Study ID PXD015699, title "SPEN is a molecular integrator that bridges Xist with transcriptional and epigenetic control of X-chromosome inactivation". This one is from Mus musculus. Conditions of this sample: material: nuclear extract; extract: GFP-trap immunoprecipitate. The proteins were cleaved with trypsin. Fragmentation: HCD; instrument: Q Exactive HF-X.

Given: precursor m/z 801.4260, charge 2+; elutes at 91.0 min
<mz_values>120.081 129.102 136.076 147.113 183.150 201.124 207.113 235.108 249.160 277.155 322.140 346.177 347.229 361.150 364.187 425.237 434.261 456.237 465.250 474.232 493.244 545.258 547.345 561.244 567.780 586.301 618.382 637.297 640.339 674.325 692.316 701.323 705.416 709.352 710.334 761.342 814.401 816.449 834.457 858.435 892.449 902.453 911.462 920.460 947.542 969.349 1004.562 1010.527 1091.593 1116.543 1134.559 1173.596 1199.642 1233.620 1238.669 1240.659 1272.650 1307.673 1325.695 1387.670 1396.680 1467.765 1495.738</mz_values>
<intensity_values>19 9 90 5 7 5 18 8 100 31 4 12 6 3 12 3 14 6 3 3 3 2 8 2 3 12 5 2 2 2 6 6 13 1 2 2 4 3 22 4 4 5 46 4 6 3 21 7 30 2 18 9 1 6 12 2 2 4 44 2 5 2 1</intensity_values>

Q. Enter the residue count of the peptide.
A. Number of residues: 15.

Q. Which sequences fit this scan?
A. YISFSGIESALSSLK
Posterior probability: 99%

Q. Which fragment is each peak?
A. y1 (147.11) | y3 (347.23) | y4 (434.26) | y5 (547.35) | y6 (618.38) | y7 (705.42) | y8 (834.46) | y9 (947.54) | y10 (1004.56) | y11 (1091.59) | y12 (1238.67) | y13 (1325.70) | b2 (277.16) | b3 (364.19) | y1-H2O (129.10) | y8-H2O (816.45) | y13-H2O (1307.67) | b3-H2O (346.18) | b4-H2O (493.24) | b6-H2O (637.30) | a2 (249.16) | int. IS (201.12) | int. SF-CO (207.11) | int. SF (235.11) | int. SFS (322.14) | imm. F (120.08) | imm. Y (136.08)

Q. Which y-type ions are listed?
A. y1, y3, y4, y5, y6, y7, y8, y9, y10, y11, y12 and y13.

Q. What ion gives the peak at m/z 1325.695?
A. m/z 1325.695: y13, the last 13 residues (SFSGIESALSSLK), charge 1+.